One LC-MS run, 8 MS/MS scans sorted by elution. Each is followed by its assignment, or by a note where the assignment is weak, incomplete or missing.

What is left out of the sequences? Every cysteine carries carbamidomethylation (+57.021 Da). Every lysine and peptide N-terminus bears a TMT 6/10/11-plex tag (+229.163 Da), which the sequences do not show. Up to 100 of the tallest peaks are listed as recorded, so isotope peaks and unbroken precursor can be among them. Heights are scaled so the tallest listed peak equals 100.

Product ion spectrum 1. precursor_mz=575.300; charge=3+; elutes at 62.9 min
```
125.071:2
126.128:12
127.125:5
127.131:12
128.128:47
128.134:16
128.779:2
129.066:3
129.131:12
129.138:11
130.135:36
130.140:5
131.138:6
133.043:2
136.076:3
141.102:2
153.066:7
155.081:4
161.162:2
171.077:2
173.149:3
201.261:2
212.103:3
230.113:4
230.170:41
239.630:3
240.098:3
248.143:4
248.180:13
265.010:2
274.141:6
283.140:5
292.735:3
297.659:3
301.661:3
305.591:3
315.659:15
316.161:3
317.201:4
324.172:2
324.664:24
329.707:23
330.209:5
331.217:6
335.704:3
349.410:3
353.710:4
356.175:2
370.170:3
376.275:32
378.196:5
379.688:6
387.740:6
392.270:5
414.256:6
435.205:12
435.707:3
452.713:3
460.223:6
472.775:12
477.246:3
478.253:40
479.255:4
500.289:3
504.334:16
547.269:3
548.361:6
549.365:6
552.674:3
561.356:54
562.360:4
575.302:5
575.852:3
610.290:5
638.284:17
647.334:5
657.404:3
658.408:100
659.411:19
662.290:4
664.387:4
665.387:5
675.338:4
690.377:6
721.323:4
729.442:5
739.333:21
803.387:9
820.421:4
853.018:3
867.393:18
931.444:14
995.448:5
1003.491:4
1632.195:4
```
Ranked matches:
  TM(ox)CTQQAPGQK 99%
Formula: C65[13C]8H124N18[15N]2O23S2 | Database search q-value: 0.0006 | Neutral mass: 1722.878 Da | Peptide ends: one end was not made by the enzyme | Order not shown by the fragments: none
Peak assignments: 126.128: reporter ion; 127.125: reporter ion; 127.131: reporter ion; 128.128: reporter ion; 128.134: reporter ion; 129.131: reporter ion; 129.138: reporter ion; 130.135: reporter ion; 130.140: reporter ion; 131.138: reporter ion; 133.043: imm. C(cam); 155.081: int(PG); 212.103: int(TQ-H2O); 230.113: int(TQ); 230.170: tag ion; 283.140: int(PGQ); 329.707: y4(2+); 330.209: y4(2+) M+1; 331.217: b1; 376.275: y1; 414.256: b2-CH4SO; 478.253: b2; 479.255: b2 M+1; 504.334: y2; 561.356: y3; 562.360: y3 M+1; 575.302: precursor(3+); 610.290: a3; 638.284: b3; 658.408: y4; 659.411: y4 M+1; 721.323: b4-H2O; 729.442: y5; 739.333: b4; 803.387: b5-CH4SO; 867.393: b5; 931.444: b6-CH4SO; 995.448: b6

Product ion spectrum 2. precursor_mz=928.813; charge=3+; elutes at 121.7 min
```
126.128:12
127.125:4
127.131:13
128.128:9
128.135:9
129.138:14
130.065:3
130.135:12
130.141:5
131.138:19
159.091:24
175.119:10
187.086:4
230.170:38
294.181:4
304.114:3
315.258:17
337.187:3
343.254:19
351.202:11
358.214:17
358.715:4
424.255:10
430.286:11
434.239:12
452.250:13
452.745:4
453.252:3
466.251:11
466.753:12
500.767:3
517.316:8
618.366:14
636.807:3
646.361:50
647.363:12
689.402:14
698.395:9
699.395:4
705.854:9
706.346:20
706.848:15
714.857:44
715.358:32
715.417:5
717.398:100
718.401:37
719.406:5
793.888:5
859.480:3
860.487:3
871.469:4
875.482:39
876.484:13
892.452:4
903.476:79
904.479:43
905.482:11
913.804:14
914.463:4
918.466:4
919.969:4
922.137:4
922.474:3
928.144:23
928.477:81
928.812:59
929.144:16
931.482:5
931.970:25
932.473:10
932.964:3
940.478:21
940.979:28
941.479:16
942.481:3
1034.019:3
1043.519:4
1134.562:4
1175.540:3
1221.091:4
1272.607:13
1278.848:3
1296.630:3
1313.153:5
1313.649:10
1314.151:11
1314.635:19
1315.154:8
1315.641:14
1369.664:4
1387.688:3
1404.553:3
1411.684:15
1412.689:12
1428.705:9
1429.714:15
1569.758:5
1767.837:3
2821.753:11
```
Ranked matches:
  ISSEAWPPVGTPPSSESEPVRTSR picked at isotope +2 99%
Formula: C118[13C]4H193N32[15N]O41 | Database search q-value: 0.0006 | Neutral mass: 2783.417 Da (M+2 peak) | Order not shown by the fragments: P7-V9, G10-T11, P12-E16, S17-E18, V20-S23
Peak assignments: 126.128: reporter ion; 127.125: reporter ion; 127.131: reporter ion; 128.128: reporter ion; 128.135: reporter ion; 129.138: reporter ion; 130.135: reporter ion; 130.141: reporter ion; 131.138: reporter ion; 159.091: imm. W; 175.119: y1; 230.170: tag ion; 294.181: int(PPV); 304.114: int(SSE); 315.258: a1; 343.254: b1; 351.202: int(PPVG); 358.214: y6(2+); 358.715: y6(2+) M+1; 430.286: b2; 452.250: int(PPVGT); 453.252: int(PPVGT) M+1; 466.251: y8(2+); 466.753: y8(2+) M+1; 517.316: b3; 618.366: y5; 646.361: b4; 647.363: b4 M+1; 689.402: a5; 698.395: y6-NH3; 699.395: y6-NH3 M+1; 705.854: y13-H2O(2+); 706.346: y13-NH3(2+); 706.848: y13-NH3(2+) M+1; 714.857: y13(2+); 715.358: y13(2+) M+1; 715.417: y6; 717.398: b5; 718.401: b5 M+1; 719.406: b5 M+2; 793.888: y15(2+); 875.482: a6; 876.484: a6 M+1; 903.476: b6; 904.479: b6 M+1; 905.482: b6 M+2; 914.463: y8-NH3; 922.137: precursor-H2O(3+); 922.474: precursor-H2O(3+) M+1; 928.144: precursor(3+); 928.477: precursor(3+) M+1; 928.812: precursor(3+) M+2; 929.144: precursor(3+) M+3; 931.970: y18-NH3(2+); 932.473: y18-NH3(2+) M+1; 940.478: y18(2+); 940.979: y18(2+) M+1; 941.479: y18(2+) M+2; 1043.519: y9-NH3; 1313.649: y12-H2O; 1314.635: y12-NH3; 1315.641: y12-NH3 M+1; 1411.684: y13-NH3; 1412.689: y13-NH3 M+1; 1428.705: y13; 1429.714: y13 M+1; 1569.758: y15-NH3

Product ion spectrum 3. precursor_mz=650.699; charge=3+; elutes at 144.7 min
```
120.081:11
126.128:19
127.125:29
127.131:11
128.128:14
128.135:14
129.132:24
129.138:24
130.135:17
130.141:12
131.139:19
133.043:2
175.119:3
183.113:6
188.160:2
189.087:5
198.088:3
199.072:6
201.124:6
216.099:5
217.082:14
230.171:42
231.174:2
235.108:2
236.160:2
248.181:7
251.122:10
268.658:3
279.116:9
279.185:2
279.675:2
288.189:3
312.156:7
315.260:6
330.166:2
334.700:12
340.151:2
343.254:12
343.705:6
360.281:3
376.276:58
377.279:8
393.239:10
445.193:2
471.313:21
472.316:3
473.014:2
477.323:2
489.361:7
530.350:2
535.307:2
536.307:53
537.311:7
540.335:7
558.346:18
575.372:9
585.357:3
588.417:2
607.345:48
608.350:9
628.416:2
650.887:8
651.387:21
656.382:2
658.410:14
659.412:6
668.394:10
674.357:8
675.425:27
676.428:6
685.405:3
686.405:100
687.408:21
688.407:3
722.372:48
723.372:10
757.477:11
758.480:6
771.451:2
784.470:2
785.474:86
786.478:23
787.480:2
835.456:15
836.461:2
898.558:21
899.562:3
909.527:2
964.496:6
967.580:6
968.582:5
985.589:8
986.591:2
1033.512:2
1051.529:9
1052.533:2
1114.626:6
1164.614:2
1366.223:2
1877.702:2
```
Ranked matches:
  LQSQVISELDACK picked at isotope +1 99%
Formula: C78[13C]8H147N19[15N]2O27S | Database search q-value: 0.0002 | Neutral mass: 1949.075 Da (M+1 peak) | Order not shown by the fragments: none
Peak assignments: 126.128: reporter ion; 127.125: reporter ion; 127.131: reporter ion; 128.128: reporter ion; 128.135: reporter ion; 129.132: reporter ion; 129.138: reporter ion; 130.135: reporter ion; 130.141: reporter ion; 131.139: reporter ion; 133.043: imm. C(cam); 183.113: int(IS-H2O); 189.087: int(SE-CO); 198.088: int(QS-H2O); 199.072: int(SE-H2O); 201.124: int(IS); 216.099: int(QS); 217.082: int(SE); 230.171: tag ion; 231.174: tag ion M+1; 268.658: y2(2+); 312.156: int(ISE-H2O); 315.260: a1; 330.166: int(ISE); 343.254: b1; 376.276: y1; 377.279: y1 M+1; 445.193: int(SELD); 471.313: b2; 472.316: b2 M+1; 530.350: a3; 536.307: y2; 537.311: y2 M+1; 540.335: b3-H2O; 558.346: b3; 607.345: y3; 608.350: y3 M+1; 658.410: a4; 659.412: a4 M+1; 668.394: b4-H2O; 686.405: b4; 687.408: b4 M+1; 688.407: b4 M+2; 722.372: y4; 723.372: y4 M+1; 757.477: a5; 758.480: a5 M+1; 785.474: b5; 786.478: b5 M+1; 787.480: b5 M+2; 835.456: y5; 836.461: y5 M+1; 898.558: b6; 899.562: b6 M+1; 964.496: y6; 967.580: b7-H2O; 968.582: b7-H2O M+1; 985.589: b7; 986.591: b7 M+1; 1033.512: y7-H2O; 1051.529: y7; 1052.533: y7 M+1; 1114.626: b8; 1164.614: y8

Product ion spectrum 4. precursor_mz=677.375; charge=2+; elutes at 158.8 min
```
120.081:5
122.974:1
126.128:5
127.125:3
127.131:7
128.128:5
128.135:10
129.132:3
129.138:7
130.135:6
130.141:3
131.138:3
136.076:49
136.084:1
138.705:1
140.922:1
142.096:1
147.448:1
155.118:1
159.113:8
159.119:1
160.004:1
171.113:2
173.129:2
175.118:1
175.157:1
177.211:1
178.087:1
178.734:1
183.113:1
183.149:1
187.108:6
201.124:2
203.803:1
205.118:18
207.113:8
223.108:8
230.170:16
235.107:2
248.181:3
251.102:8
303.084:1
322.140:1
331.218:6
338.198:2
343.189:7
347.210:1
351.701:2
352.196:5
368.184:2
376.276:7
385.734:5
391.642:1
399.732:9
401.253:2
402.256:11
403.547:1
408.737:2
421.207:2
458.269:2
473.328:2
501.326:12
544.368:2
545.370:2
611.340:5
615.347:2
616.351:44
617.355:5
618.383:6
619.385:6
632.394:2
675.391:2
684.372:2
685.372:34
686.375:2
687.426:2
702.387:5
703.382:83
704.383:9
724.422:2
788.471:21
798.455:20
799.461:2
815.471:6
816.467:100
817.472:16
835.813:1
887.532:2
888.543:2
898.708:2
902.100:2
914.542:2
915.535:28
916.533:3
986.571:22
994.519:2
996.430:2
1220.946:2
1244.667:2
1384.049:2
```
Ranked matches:
  TAVDSLVAYSV 99%
Formula: C58[13C]4H101N12[15N]O20 | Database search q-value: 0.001 | Neutral mass: 1352.735 Da | Peptide ends: one end was not made by the enzyme | Order not shown by the fragments: S10-V11
Peak assignments: 126.128: reporter ion; 127.125: reporter ion; 127.131: reporter ion; 128.128: reporter ion; 128.135: reporter ion; 129.132: reporter ion; 129.138: reporter ion; 130.135: reporter ion; 130.141: reporter ion; 131.138: reporter ion; 136.076: imm. Y; 171.113: int(AV); 173.129: int(SL-CO); 183.113: int(SL-H2O); 187.108: y2-H2O; 201.124: int(SL); 205.118: y2; 207.113: int(AY-CO); 223.108: int(YS-CO); 230.170: tag ion; 235.107: int(AY); 251.102: int(YS); 322.140: int(AYS); 331.218: b1; 368.184: y3; 402.256: b2; 421.207: y4-H2O; 473.328: a3; 501.326: b3; 616.351: b4; 617.355: b4 M+1; 675.391: a5; 685.372: b5-H2O; 686.375: b5-H2O M+1; 703.382: b5; 704.383: b5 M+1; 788.471: a6; 798.455: b6-H2O; 799.461: b6-H2O M+1; 816.467: b6; 817.472: b6 M+1; 915.535: b7; 916.533: b7 M+1; 986.571: b8

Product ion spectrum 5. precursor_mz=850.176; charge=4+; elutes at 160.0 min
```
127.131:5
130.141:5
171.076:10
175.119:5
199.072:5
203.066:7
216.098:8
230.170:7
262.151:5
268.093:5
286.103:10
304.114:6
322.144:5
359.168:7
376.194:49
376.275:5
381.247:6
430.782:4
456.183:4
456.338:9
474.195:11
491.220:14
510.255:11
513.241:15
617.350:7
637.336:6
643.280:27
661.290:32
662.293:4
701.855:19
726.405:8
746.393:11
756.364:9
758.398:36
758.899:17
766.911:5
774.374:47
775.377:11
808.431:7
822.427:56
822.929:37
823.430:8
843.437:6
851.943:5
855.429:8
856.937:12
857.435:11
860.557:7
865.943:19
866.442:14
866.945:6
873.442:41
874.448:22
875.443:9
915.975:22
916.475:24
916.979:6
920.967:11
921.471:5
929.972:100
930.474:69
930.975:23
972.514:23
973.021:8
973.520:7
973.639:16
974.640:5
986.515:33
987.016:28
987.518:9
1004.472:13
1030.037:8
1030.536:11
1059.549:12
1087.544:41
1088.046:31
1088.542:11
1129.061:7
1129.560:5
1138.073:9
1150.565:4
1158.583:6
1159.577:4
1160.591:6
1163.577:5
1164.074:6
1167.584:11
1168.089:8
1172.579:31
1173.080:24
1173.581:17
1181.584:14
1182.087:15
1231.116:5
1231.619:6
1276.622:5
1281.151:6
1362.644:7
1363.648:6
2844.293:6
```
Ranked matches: unidentified
Neutral mass: 3396.675 Da

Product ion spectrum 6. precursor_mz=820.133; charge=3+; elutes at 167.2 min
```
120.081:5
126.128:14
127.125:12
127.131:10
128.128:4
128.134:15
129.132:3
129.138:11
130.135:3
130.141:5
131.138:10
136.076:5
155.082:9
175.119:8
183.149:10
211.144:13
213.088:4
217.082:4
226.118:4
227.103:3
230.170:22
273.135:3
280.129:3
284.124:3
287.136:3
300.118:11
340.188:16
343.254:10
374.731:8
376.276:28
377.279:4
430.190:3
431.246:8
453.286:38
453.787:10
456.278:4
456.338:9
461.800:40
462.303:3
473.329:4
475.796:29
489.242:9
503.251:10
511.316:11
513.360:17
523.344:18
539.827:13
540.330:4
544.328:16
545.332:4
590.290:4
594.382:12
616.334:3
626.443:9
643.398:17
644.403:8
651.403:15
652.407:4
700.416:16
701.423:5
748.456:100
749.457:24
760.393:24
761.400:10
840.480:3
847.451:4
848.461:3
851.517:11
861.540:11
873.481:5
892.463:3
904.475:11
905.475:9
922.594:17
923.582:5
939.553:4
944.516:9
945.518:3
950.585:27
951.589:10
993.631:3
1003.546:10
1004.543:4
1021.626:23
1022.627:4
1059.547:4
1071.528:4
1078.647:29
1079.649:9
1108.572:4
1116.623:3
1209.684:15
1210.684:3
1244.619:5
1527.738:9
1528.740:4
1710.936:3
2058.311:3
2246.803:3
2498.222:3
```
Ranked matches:
  IIGLD(-h2o)QVAGMSETALPGAFK 90%
Formula: C106[13C]8H186N24[15N]2O31S | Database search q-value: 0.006 | Neutral mass: 2457.377 Da | Order not shown by the fragments: D5-Q6, S11-A14
Peak assignments: 120.081: imm. F; 126.128: reporter ion; 127.125: reporter ion; 127.131: reporter ion; 128.128: reporter ion; 128.134: reporter ion; 129.132: reporter ion; 129.138: reporter ion; 130.135: reporter ion; 130.141: reporter ion; 131.138: reporter ion; 226.118: int(PGA); 230.170: tag ion; 343.254: b1; 374.731: y5(2+); 376.276: y1; 377.279: y1 M+1; 456.338: b2; 513.360: b3; 523.344: y2; 594.382: y3; 626.443: b4; 651.403: y4; 652.407: y4 M+1; 748.456: y5; 749.457: y5 M+1; 851.517: b6; 861.540: y6; 922.594: a7; 950.585: b7; 951.589: b7 M+1; 993.631: a8; 1021.626: b8; 1022.627: b8 M+1; 1078.647: b9; 1079.649: b9 M+1; 1209.684: b10; 1210.684: b10 M+1; 1710.936: b15

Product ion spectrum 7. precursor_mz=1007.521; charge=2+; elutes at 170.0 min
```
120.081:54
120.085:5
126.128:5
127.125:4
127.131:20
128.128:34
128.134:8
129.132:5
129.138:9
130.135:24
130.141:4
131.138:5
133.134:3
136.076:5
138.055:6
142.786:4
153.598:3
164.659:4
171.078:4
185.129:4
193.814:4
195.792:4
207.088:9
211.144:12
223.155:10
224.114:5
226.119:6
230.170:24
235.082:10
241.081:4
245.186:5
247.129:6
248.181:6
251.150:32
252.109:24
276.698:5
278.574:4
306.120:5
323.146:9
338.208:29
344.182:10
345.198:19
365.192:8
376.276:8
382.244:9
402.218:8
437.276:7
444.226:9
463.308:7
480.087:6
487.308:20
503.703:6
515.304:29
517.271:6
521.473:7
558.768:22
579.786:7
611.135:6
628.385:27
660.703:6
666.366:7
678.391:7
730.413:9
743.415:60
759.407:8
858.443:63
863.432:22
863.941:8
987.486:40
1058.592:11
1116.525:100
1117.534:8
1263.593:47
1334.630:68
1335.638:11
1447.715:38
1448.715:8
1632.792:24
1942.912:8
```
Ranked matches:
  DGLLDDEEFALANHLI 99%
Formula: C87[13C]4H141N20[15N]O30 | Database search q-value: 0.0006 | Neutral mass: 2013.027 Da | Peptide ends: one end was not made by the enzyme | Order not shown by the fragments: A12-N13
Peak assignments: 120.081: imm. F; 126.128: reporter ion; 127.125: reporter ion; 127.131: reporter ion; 128.128: reporter ion; 128.134: reporter ion; 129.132: reporter ion; 129.138: reporter ion; 130.135: reporter ion; 130.141: reporter ion; 131.138: reporter ion; 185.129: int(AL); 223.155: int(HL-CO); 224.114: int(NH-CO); 230.170: tag ion; 245.186: y2; 251.150: int(HL); 252.109: int(NH); 323.146: int(ANH); 345.198: b1; 365.192: int(NHL); 382.244: y3; 402.218: b2; 487.308: a3; 515.304: b3; 628.385: b4; 743.415: b5; 858.443: b6; 987.486: b7; 1116.525: b8; 1117.534: b8 M+1; 1263.593: b9; 1334.630: b10; 1335.638: b10 M+1; 1447.715: b11; 1448.715: b11 M+1; 1632.792: b13

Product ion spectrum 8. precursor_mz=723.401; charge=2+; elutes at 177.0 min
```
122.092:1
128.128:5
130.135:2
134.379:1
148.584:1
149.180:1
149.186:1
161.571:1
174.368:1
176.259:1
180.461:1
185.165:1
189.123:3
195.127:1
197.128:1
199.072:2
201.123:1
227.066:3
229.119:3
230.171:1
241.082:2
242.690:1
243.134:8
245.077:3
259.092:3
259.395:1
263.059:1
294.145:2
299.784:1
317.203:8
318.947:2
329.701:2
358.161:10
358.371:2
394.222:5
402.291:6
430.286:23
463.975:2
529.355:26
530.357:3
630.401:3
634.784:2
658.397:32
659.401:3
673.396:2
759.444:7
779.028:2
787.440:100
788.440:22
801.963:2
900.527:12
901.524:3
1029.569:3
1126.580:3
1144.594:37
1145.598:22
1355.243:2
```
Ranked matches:
  SIVEEIEDLVA 99%
Formula: C61[13C]4H109N12[15N]O23 | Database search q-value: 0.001 | Neutral mass: 1444.787 Da | Peptide ends: one end was not made by the enzyme | Order not shown by the fragments: V10-A11
Peak assignments: 128.128: reporter ion; 130.135: reporter ion; 189.123: y2; 201.123: int(VE-CO); 227.066: int(ED-H2O); 229.119: int(VE); 230.171: tag ion; 241.082: int(EE-H2O); 243.134: int(EI); 245.077: int(ED); 259.092: int(EE); 317.203: b1; 358.161: int(VEE); 402.291: a2; 430.286: b2; 529.355: b3; 530.357: b3 M+1; 630.401: a4; 658.397: b4; 659.401: b4 M+1; 759.444: a5; 787.440: b5; 788.440: b5 M+1; 900.527: b6; 901.524: b6 M+1; 1029.569: b7; 1126.580: b8-H2O; 1144.594: b8; 1145.598: b8 M+1

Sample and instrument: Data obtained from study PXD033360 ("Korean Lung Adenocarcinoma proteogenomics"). The biological material was derived from Homo sapiens. Sample details: material: lung tissue; clinical group: never-smoker lung adenocarcinoma without EGFR or ALK alteration; extract: tryptic peptides, high-pH reversed-phase fraction, global proteome; fraction: 12. The protease used was trypsin. Instrument = Q Exactive; fragmentation = HCD.